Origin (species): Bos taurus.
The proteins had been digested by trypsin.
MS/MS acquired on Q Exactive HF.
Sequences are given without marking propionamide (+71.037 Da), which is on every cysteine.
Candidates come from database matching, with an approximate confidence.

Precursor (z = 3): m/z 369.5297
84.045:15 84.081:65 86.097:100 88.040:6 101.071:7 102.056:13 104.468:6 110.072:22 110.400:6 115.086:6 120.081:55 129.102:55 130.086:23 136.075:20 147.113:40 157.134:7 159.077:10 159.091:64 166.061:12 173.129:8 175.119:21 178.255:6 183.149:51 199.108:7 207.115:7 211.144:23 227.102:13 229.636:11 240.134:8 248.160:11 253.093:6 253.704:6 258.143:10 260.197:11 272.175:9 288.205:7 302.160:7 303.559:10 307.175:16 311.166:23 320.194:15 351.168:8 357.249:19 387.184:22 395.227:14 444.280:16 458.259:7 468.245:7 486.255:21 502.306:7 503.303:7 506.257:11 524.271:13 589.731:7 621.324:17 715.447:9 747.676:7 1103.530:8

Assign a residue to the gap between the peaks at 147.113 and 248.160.
Gap: 101.047 | Match: threonine (T) | Residue mass: 101.048

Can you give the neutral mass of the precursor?
1105.567 Da, which is the difference m/z − 1.00728 multiplied by 3.

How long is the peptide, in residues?
Length: 9 residues.

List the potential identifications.
KEEVPEFTK, 99%

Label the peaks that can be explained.
- 147.113: y1
- 248.160: y2
- 395.227: y3
- 524.271: y4
- 621.324: y5
- 311.166: y5++
- 258.143: b2
- 387.184: b3
- 486.255: b4
- 129.102: y1-H2O
- 130.086: y1-NH3
- 506.257: y4-H2O
- 302.160: y5-H2O++
- 240.134: b2-H2O
- 468.245: b4-H2O
- 458.259: a4
- 84.045: Imm-E-H2O
- 84.081: Imm-K-NH3
- 102.056: Imm-E
- 120.081: Imm-F

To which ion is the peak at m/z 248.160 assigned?
m/z 248.160 is labelled y2, which refers to the last 2 residues (TK), charge 1+.

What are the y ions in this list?
y1, y2, y3, y4 and y5.

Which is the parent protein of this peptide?
NADPH--cytochrome P450 reductase (POR, Q3SYT8), residues 48 to 56.